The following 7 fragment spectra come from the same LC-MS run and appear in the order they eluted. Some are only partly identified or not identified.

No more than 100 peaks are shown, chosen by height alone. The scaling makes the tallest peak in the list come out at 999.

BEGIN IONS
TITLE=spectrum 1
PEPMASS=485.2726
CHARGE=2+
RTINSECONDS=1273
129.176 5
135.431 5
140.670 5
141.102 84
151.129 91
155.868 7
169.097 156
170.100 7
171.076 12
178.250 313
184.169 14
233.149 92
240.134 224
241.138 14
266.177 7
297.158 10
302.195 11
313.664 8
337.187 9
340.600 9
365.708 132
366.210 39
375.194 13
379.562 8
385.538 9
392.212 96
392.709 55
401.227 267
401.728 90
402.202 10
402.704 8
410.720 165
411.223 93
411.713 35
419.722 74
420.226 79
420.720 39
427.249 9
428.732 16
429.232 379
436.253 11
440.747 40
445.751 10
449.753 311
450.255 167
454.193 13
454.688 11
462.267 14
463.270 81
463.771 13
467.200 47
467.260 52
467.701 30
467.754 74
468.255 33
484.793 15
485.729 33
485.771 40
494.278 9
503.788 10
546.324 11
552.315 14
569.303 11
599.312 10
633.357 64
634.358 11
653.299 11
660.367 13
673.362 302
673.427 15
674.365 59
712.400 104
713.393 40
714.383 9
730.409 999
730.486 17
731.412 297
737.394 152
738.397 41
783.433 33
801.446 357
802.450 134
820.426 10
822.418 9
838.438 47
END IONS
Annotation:
| m/z | ion |
|---|---|
| 233.149 | y2 |
| 546.324 | y5 |
| 633.357 | y6 |
| 730.409 | y7 |
| 365.708 | y7^2 |
| 801.446 | y8 |
| 401.227 | y8^2 |
| 449.753 | y9^2 |
| 169.097 | b2 |
| 240.134 | b3 |
| 337.187 | b4 |
| 552.315 | b6 |
| 737.394 | b8 |
| 838.438 | b9 |
| 419.722 | b9^2 |
| 712.400 | y7-H2O |
| 783.433 | y8-H2O |
| 440.747 | y9-H2O^2 |
| 820.426 | b9-H2O |
| 410.720 | b9-H2O^2 |
| 141.102 | a2 |
| 599.312 | int. PSKGQT |
| 170.100 | b2 isotope |
| 241.138 | b3 isotope |
| 366.210 | y7^2 isotope |
| 401.728 | y8^2 isotope |
| 411.223 | b9-H2O^2 isotope |
| 420.226 | b9^2 isotope |
| 450.255 | y9^2 isotope |
| 634.358 | y6 isotope |
| 731.412 | y7 isotope |
| 738.397 | b8 isotope |
| 802.450 | y8 isotope |
Peptide call: APAPSKGQTL
Reliability: almost certain
Could also be: none
Modified residues: none
Theoretical neutral mass: 968.5291 Da
Explained intensity: 67%
Bond coverage: 8 of 9
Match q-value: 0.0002
Protein's organism: Homo sapiens
Stretches of unproven order: G7-Q8

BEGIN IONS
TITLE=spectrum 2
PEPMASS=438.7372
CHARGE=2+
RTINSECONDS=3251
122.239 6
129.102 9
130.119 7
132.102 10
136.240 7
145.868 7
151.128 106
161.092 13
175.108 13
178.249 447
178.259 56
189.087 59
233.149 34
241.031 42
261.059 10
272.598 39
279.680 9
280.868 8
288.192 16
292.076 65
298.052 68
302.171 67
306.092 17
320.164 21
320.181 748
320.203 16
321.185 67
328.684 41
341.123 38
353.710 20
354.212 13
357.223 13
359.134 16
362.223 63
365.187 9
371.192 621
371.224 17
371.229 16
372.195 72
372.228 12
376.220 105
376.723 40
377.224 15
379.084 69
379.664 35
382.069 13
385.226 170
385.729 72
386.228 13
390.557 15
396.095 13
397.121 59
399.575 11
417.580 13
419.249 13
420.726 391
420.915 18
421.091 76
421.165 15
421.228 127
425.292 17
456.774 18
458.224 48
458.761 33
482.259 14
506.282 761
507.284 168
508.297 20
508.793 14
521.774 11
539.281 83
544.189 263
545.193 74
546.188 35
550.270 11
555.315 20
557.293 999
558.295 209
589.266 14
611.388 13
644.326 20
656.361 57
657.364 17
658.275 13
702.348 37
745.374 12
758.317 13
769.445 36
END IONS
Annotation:
| m/z | ion |
|---|---|
| 132.102 | y1 |
| 233.149 | y2 |
| 320.181 | y3 |
| 419.249 | y4 |
| 506.282 | y5 |
| 371.192 | b4 |
| 458.224 | b5 |
| 557.293 | b6 |
| 644.326 | b7 |
| 745.374 | b8 |
| 302.171 | y3-H2O |
| 539.281 | b6-H2O |
| 161.092 | int. ST-CO |
| 189.087 | int. ST |
| 321.185 | y3 isotope |
| 372.195 | b4 isotope |
| 507.284 | y5 isotope |
| 558.295 | b6 isotope |
Peptide call: GLAESVSTL
Reliability: almost certain
Could also be: none
Modified residues: none
Theoretical neutral mass: 875.4600 Da
Explained intensity: 55%
Bond coverage: 5 of 8
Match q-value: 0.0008
Protein's organism: Homo sapiens
Stretches of unproven order: G1-E4

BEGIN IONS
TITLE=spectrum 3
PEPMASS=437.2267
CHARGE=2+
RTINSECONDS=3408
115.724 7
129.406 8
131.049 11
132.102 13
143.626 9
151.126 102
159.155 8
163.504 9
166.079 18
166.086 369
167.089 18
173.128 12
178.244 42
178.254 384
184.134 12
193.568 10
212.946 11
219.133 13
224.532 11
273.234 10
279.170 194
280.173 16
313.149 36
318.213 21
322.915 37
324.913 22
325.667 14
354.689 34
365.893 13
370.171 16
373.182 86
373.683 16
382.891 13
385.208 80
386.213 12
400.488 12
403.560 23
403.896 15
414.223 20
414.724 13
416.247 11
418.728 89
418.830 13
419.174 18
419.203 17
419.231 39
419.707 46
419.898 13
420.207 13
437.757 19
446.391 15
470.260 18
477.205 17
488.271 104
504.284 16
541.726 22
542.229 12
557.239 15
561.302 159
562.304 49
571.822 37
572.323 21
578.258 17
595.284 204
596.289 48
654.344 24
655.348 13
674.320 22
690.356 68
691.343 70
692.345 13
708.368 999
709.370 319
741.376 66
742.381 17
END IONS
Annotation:
| m/z | ion |
|---|---|
| 166.086 | y1 |
| 279.170 | y2 |
| 504.284 | y5 |
| 561.302 | y6 |
| 313.149 | b3 |
| 370.171 | b4 |
| 595.284 | b7 |
| 708.368 | b8 |
| 578.258 | b7-NH3 |
| 690.356 | b8-H2O |
| 691.343 | b8-NH3 |
| 167.089 | y1 isotope |
| 280.173 | y2 isotope |
| 562.304 | y6 isotope |
| 596.289 | b7 isotope |
| 692.345 | b8-NH3 isotope |
| 709.370 | b8 isotope |
Peptide call: SPQGPGALF
Reliability: almost certain
Could also be: none
Modified residues: none
Theoretical neutral mass: 872.4392 Da
Explained intensity: 59%
Bond coverage: 4 of 8
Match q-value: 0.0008
Protein's organism: Homo sapiens
Stretches of unproven order: S1-Q3, P5-A7

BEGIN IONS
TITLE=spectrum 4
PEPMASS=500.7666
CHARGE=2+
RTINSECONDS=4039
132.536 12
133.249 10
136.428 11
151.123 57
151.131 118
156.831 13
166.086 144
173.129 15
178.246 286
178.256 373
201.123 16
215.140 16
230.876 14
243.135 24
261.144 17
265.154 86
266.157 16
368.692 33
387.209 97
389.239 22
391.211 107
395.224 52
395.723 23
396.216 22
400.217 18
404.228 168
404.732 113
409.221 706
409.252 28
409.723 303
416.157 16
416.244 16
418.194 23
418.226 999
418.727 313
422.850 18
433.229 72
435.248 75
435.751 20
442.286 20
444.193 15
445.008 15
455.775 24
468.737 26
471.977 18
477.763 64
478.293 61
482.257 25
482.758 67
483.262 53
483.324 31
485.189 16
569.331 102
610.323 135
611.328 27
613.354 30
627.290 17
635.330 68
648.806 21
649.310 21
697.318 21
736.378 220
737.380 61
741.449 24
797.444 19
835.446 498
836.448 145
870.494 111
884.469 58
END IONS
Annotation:
| m/z | ion |
|---|---|
| 166.086 | y1 |
| 265.154 | y2 |
| 610.323 | y5 |
| 391.211 | b4 |
| 635.330 | b6 |
| 736.378 | b7 |
| 368.692 | b7^2 |
| 835.446 | b8 |
| 418.226 | b8^2 |
| 409.221 | b8-H2O^2 |
| 173.129 | int. TV-CO |
| 201.123 | int. TV |
| 266.157 | y2 isotope |
| 409.723 | b8-H2O^2 isotope |
| 418.727 | b8^2 isotope |
| 611.328 | y5 isotope |
| 737.380 | b7 isotope |
| 836.448 | b8 isotope |
Peptide call: GPHVPFTVF
Reliability: almost certain
Could also be: none
Modified residues: none
Theoretical neutral mass: 999.5178 Da
Explained intensity: 60%
Bond coverage: 4 of 8
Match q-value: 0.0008
Protein's organism: Homo sapiens
Stretches of unproven order: G1-V4, P5-F6

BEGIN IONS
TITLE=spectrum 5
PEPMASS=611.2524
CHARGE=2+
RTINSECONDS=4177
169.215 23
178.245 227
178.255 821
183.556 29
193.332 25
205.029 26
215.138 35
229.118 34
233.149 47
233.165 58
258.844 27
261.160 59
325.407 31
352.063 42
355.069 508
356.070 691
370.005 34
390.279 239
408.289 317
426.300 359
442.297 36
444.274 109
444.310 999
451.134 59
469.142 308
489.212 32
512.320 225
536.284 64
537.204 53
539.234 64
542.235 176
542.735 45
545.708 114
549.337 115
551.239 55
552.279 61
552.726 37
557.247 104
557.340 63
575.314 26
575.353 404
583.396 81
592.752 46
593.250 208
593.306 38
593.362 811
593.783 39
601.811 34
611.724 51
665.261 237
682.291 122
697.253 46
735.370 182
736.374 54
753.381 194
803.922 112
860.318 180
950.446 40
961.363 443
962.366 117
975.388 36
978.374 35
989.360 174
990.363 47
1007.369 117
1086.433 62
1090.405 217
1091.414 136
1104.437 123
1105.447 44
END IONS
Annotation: no assignments
Peptide call: unassigned

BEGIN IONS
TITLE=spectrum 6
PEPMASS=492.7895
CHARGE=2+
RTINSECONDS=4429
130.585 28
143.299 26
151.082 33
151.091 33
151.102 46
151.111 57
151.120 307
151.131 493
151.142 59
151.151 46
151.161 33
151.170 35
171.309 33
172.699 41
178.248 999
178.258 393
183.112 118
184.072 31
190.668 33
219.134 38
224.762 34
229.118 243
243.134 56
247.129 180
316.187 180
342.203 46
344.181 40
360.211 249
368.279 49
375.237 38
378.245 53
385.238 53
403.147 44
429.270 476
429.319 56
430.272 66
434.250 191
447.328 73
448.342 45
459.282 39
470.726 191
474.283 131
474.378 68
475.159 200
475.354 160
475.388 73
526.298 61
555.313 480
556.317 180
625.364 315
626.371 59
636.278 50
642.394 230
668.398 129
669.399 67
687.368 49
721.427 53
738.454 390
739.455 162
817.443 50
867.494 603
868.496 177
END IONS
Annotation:
| m/z | ion |
|---|---|
| 247.129 | y2 |
| 360.211 | y3 |
| 459.282 | y4 |
| 687.368 | y6 |
| 526.298 | b5 |
| 625.364 | b6 |
| 738.454 | b7 |
| 867.494 | b8 |
| 229.118 | y2-H2O |
| 342.203 | y3-H2O |
| 555.313 | y5-H2O |
| 721.427 | b7-NH3 |
| 556.317 | y5-H2O isotope |
| 626.371 | b6 isotope |
| 739.455 | b7 isotope |
| 868.496 | b8 isotope |
Peptide call: ALLNNVIEV
Reliability: almost certain
Could also be: none
Modified residues: none
Theoretical neutral mass: 983.5651 Da
Explained intensity: 37%
Bond coverage: 5 of 8
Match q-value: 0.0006
Protein's organism: Homo sapiens
Stretches of unproven order: A1-L3

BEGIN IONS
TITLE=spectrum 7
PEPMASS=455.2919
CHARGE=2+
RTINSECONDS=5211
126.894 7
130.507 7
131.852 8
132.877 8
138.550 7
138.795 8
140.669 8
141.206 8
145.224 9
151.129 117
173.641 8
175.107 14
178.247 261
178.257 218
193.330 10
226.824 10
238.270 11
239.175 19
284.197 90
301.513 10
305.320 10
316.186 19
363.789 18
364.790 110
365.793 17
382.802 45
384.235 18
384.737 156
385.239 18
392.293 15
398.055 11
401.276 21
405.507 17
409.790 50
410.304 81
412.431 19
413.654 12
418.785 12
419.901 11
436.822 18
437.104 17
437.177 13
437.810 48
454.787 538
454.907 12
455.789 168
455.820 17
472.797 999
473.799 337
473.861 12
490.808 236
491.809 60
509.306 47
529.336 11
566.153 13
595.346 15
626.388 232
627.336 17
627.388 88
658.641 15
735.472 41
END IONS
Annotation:
| m/z | ion |
|---|---|
| 175.107 | y2 |
| 401.276 | y4 |
| 529.336 | y5 |
| 626.388 | y6 |
| 284.197 | b3 |
| 509.306 | b5 |
| 735.472 | b7 |
| 627.388 | y6 isotope |
Peptide call: GLIPQLIGV
Reliability: about even
Could also be: GLLPQLLGV [about even]

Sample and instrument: The sample was obtained from Homo sapiens. Sample details: strain: JY cell line. No protease step here; the peptides were measured undigested. Fragment ions were generated by CID.